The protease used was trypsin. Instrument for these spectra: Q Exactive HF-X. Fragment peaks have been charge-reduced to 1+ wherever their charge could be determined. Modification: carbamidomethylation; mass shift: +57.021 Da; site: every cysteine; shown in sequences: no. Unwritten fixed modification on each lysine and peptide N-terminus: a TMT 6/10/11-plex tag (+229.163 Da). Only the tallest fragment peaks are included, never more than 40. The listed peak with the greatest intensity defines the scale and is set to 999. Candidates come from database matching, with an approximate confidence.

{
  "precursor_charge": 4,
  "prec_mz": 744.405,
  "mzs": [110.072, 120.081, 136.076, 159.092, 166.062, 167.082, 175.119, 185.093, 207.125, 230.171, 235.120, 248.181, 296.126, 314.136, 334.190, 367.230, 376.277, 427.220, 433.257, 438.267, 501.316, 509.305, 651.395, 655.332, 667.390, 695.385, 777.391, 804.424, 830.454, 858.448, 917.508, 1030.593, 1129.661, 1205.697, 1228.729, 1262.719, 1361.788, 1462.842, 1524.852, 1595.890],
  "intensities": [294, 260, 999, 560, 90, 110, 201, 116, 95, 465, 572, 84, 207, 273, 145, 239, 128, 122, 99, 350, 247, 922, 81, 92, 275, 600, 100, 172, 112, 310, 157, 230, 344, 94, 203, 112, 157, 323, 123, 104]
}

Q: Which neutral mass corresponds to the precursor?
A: 2973.591 Da, obtained as 4 × (m/z − 1.00728).

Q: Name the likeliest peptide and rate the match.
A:
1. HAAWYPSEILDPHVVLLTSDNVIR (confidence 0.99)

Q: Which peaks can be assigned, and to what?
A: imm Y = 136.076, b3 = 509.305, b4 = 695.385, internal PH = 235.120, imm W = 159.092, tag ion = 230.171, b2 = 438.267, y10 = 1129.661, y13 = 1462.842, b5 = 858.448, imm H = 110.072, a4 = 667.390, internal PSE = 314.136, y4 = 501.316, b1 = 367.230, y9 = 1030.593, internal PSE-18 = 296.126, y11 = 1228.729, y1 = 175.119, y7 = 804.424, y8 = 917.508, internal PHV = 334.190, internal PSEI = 427.220, internal PS = 185.093, a5 = 830.454, internal PS-18 = 167.082, internal PHVV = 433.257, internal PH-28 = 207.125, internal PSEILD = 655.332

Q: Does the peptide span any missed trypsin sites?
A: Count: 0.

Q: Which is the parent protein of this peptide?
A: Nuclear pore complex protein Nup88 (NUP88, Q99567), residues 175 to 198.